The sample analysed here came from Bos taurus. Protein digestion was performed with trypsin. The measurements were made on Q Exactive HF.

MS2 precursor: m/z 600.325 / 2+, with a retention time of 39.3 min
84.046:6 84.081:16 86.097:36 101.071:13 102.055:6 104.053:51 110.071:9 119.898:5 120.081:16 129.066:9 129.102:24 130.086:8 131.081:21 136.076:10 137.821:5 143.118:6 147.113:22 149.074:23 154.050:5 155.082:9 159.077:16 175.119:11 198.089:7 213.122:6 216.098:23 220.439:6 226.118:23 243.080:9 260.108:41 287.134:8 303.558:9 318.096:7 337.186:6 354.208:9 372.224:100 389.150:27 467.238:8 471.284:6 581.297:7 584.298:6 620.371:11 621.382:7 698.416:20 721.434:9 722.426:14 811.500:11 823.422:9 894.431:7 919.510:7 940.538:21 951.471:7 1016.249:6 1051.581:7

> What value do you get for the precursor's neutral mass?
The m/z less the proton mass (1.00728), all multiplied by 2, is 1198.635 Da.

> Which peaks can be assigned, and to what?
imm E-H2O (84.046); imm K-NH3 (84.081); imm L/I (86.097); imm Q (101.071); imm E (102.055); imm M (104.053); int GA (129.066); y1-H2O (129.102); y1-NH3 (130.086); y1 (147.113); int PQ (226.118); b2-NH3 (243.080); b2 (260.108); y3 (372.224); b3 (389.150); y4 (471.284); y7 (698.416); y8 (811.500); y9 (940.538); y10-NH3 (1051.581)

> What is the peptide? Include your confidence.
MQELVGAVPQK
Estimated probability: 0.99
Alternatives: none in contention

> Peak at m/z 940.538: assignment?
The ion y9 gives the peak at m/z 940.538; it corresponds to the last 9 residues (ELVGAVPQK), charge 1+.

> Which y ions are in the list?
y1, y3, y4, y7, y8 and y9.

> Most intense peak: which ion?
The ion at m/z 372.224 is y3, corresponding to the last 3 residues (PQK), charge 1+.

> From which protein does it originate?
Protein FAM151A (FAM151A, F1N3E9), residues 232 to 242.